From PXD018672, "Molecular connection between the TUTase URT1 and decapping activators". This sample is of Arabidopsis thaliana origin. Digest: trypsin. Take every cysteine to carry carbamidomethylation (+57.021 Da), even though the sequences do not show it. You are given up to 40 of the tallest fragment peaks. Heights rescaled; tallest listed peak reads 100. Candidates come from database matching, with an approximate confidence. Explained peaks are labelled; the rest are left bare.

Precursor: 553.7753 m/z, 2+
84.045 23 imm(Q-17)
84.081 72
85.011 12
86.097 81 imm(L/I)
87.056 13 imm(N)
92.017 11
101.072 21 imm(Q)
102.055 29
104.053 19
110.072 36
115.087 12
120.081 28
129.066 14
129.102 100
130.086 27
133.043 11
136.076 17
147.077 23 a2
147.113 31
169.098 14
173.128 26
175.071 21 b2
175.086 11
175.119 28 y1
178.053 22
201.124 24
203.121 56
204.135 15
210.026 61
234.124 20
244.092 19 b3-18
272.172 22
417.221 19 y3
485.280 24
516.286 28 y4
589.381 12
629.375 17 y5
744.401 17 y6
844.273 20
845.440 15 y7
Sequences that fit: {"SSSTDLVQNR": "99%"}
Modified residues: none; Calculated mass: 1105.5364 Da; Precursor error: -0.3 ppm; Intensity explained: 30%; Backbone bonds with an ion: 7 of 9; Precursor neutral mass: 1105.536 Da; Residues whose order the peaks leave open: Q8-N9